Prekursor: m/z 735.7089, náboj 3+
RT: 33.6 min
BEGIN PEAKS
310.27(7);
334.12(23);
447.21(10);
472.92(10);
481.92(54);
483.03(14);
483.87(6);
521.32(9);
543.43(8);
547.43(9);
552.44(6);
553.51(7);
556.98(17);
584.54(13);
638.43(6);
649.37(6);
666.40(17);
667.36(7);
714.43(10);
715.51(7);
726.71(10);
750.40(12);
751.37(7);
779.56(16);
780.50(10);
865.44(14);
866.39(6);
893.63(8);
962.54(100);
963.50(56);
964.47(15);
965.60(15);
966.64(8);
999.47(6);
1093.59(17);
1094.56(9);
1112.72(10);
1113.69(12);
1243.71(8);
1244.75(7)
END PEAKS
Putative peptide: LDKPVIIGEM[Oxidation]MPDTQSSSLK [very high]
PTMs: oxidation on M10 | Elemental formula: C94H161N23O33S2 | Precursor mass error: -0.9 ppm | Intensity explained: 71% | Bond coverage: 10 of 19 | Order taken from the database: L1-V5, G8-E9, S16-K20
Annotation: 481.92 y9^2 | 521.32 y5 | 547.43 y10^2 | 553.51 b5 | 556.98 b10^2 | 638.43 a6 | 649.37 y6 | 666.40 b6 | 667.36 b6 iso1 | 750.40 y7 | 779.56 b7 | 780.50 b7 iso1 | 865.44 y8 | 866.39 y8 iso1 | 962.54 y9 | 963.50 y9 iso1 | 965.60 b9 | 966.64 b9 iso1 | 1093.59 y10 | 1094.56 y10 iso1 | 1112.72 b10 | 1243.71 b11 | 1244.75 b11 iso1

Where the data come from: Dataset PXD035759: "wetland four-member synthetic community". Sample conditions: organism: Ruminiclostridium cellulolyticum + Desulfovibrio vulgaris + Methanospirillum hungatei + Methanosaeta concilii; strain: H10 + Hildenborough + JF-1 + GP6; material: cells (quad-culture cell pellet); medium: modified VM medium with 10 g/L cellulose. Digestion was done with trypsin. Fragmentation by HCD; spectra measured on LTQ Orbitrap Elite. Fragment tolerance: 0.5 m/z.